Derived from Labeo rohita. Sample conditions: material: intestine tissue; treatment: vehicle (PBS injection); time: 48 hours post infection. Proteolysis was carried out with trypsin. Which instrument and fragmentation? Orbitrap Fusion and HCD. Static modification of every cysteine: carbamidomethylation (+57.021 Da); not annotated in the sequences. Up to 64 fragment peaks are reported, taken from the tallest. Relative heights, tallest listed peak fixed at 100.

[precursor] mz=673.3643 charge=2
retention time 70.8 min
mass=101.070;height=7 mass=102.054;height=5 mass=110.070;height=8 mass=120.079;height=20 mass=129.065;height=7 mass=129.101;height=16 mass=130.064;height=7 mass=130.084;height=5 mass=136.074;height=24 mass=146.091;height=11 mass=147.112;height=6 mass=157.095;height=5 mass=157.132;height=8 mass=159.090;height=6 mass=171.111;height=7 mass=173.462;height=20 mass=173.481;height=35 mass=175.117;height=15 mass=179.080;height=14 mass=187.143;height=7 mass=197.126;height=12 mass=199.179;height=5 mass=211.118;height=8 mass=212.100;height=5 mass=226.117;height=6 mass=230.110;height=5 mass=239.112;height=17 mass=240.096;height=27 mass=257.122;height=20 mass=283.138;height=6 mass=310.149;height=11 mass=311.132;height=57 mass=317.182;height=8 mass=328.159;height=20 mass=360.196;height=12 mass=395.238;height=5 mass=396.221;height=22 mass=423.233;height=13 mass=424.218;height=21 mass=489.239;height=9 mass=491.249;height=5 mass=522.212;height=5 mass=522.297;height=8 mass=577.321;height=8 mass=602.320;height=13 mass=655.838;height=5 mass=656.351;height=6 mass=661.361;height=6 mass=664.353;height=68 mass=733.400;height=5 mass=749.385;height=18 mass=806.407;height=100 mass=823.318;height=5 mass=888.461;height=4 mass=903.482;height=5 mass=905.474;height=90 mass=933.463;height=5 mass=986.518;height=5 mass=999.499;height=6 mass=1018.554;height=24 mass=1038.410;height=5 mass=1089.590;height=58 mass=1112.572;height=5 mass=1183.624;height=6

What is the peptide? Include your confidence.
QQAIVGFLEANR 0.99

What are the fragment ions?
806.41: y7
905.47: y8
664.35: precursor-H2O++
1089.59: y10
311.13: b3-NH3
240.10: b2-NH3
1018.55: y9
424.22: b4-NH3
120.08: Imm-F
257.12: b2
328.16: b3
749.39: y6
239.11: b2-H2O
129.10: VG-CO internal
175.12: y1
423.23: b4-H2O
602.32: y5
360.20: y3
310.15: b3-H2O
489.24: y4
522.30: b5-H2O
101.07: a1
986.52: b9
102.05: Imm-E
157.10: VG internal

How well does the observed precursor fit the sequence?
From the calculated m/z, 673.3648, an error of -0.7 ppm follows.

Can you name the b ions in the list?
b2, b3 and b9.

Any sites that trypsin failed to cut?
Count: 0.